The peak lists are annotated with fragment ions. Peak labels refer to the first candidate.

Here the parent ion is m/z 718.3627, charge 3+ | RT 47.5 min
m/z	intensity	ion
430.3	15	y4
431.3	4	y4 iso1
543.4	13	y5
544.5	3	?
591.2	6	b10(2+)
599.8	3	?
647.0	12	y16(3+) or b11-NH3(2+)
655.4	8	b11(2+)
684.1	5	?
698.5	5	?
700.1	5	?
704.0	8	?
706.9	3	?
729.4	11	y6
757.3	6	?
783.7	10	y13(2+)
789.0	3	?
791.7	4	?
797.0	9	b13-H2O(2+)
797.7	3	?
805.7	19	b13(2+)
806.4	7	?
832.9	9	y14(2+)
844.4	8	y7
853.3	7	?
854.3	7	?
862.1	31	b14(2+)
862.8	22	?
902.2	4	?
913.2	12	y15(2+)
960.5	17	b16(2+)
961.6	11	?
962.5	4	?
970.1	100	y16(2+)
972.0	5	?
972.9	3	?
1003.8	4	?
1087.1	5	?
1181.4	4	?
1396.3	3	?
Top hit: TLNC[Carbamidomethyl]VLDHLDQDWLPVSK [secure]
Modifications: carbamidomethylation on C4
Chemical formula: C95H149N25O30S
Error: +1.8 ppm
Explained intensity: 68%
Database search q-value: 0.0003
Source protein: 2,3-bisphosphoglycerate-dependent phosphoglycerate mutase (gpmA, B2UQ72)
Residues: 64-81
Species: Akkermansia muciniphila
Measured neutral mass: 2152.066 Da
Order not fixed by the main ion series: T1-L2, L6-D10, P15-V16, S17-K18

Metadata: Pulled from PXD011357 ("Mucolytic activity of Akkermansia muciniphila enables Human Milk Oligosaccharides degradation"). The sample is from Akkermansia muciniphila ATCC BAA-835. Experimental condition: strain: Muc T (ATCC BAA-835); material: cells; genotype: wild type; medium: basal medium with 0.5% purified mucin; time: 15 h. Digestion: trypsin. Spectra were recorded on LTQ Orbitrap using CID fragmentation. Fragments were measured at unit resolution, so match them within 0.5 m/z.